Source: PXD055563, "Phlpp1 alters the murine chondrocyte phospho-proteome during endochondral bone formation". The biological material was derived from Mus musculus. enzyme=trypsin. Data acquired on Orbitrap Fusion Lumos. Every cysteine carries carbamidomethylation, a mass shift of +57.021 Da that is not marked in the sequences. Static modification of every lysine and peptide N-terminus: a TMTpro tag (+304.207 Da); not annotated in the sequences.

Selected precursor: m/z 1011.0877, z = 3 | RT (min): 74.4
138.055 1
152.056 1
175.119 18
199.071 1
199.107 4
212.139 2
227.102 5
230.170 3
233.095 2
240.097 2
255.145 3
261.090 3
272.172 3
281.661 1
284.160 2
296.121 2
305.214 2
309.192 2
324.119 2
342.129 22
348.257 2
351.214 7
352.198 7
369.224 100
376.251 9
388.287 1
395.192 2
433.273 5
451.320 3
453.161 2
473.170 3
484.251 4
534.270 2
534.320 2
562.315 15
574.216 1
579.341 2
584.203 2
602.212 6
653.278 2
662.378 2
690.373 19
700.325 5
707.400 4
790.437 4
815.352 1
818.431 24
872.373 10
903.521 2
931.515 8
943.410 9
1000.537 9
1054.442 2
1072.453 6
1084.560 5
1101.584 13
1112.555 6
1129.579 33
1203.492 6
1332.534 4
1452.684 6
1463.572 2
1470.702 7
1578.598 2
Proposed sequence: AGEQQLS[+79.9663]EPEDMEMEAGDTDDPPR
Est. probability: 0.99
Elemental formula: C113[13C]7H189N30[15N]2O53PS2
Monoisotopic mass: 3030.2432 Da
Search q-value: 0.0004
Protein's organism: Mus musculus
Marked peaks: 175.119 (y1), 199.107 (int EP-CO), 227.102 (int EP), 233.095 (int ME-CO), 255.145 (y2-NH3), 261.090 (int ME), 272.172 (y2), 305.214 (intact tag), 324.119 (int PED-H2O), 342.129 (int PED), 348.257 (a1), 351.214 (y3-H2O), 352.198 (y3-NH3), 369.224 (y3), 376.251 (b1), 433.273 (b2), 473.170 (int PEDM), 484.251 (y4), 534.320 (a3), 562.315 (b3), 602.212 (int PEDME), 662.378 (a4), 690.373 (b4), 700.325 (y6), 790.437 (a5), 815.352 (y7), 818.431 (b5), 872.373 (y8), 903.521 (a6), 931.515 (b6), 943.410 (y9), 1000.537 (b7-H3PO4), 1054.442 (y10-H2O), 1072.453 (y10), 1129.579 (b8-H3PO4), 1203.492 (y11), 1332.534 (y12), 1463.572 (y13), 1470.702 (b11-H3PO4), 1578.598 (y14)